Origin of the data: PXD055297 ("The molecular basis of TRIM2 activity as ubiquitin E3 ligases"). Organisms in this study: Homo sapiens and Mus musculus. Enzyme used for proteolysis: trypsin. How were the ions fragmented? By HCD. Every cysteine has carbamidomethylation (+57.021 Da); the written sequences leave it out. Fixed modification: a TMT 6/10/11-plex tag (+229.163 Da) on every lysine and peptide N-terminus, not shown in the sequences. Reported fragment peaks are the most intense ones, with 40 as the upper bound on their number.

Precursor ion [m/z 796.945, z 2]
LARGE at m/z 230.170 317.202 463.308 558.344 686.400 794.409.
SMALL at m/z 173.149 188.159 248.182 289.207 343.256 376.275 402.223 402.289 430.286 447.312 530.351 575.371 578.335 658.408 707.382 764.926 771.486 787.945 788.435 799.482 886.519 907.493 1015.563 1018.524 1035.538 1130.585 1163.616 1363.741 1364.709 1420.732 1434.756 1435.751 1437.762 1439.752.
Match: SLQQLSEDSK - 99%
PTMs: only the fixed ones; Matched intensity: 78%; Bond coverage: 9 of 9; Specificity: one end was not made by the enzyme; Residues whose order the peaks leave open: none
Peak labels: 376.28 = y1 | 463.31 = y2 | 578.34 = y3 | 707.38 = y4 | 794.41 = y5 | 907.49 = y6 | 1163.62 = y8 | 317.20 = b1 | 430.29 = b2 | 558.34 = b3 | 686.40 = b4 | 799.48 = b5 | 886.52 = b6 | 1015.56 = b7 | 1130.59 = b8 | 1018.52 = y7-NH3 | 289.21 = a1 | 402.29 = a2 | 530.35 = a3 | 658.41 = a4 | 787.95 = p-H2O^2 | 788.44 = p-NH3^2 | 230.17 = intact tag